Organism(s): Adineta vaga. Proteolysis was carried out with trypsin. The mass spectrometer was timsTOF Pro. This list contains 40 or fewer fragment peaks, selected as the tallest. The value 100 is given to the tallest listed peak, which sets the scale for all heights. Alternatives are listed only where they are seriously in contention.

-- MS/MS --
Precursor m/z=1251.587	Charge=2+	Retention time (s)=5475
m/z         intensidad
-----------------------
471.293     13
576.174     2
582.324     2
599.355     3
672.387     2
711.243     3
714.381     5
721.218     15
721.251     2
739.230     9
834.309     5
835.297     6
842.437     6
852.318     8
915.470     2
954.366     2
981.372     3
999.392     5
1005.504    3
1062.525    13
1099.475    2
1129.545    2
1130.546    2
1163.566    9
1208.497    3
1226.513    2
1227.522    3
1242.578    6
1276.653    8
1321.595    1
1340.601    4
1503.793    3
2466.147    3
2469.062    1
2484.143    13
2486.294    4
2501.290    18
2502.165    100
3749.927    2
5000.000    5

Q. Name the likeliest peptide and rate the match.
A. EDGC(+57.02)NYIFNLLTGYQDQPAGVK (99%)

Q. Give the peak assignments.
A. {"y_5": 471.293, "b_5": 576.174, "y_6-NH3": 582.324, "y_6": 599.355, "a_6": 711.243, "y_7": 714.381, "b_6-H2O": 721.218, "b_6": 739.230, "b_7-H2O": 834.309, "b_7-NH3": 835.297, "y_8": 842.437, "b_7": 852.318, "b_8-H2O": 981.372, "b_8": 999.392, "y_9": 1005.504, "y_10": 1062.525, "y_20^2": 1129.545, "y_11": 1163.566, "b_10-H2O": 1208.497, "b_10": 1226.513, "b_10 iso1": 1227.522, "parent-H2O^2": 1242.578, "y_12": 1276.653, "b_11-H2O": 1321.595, "y_14": 1503.793, "parent": 2502.165}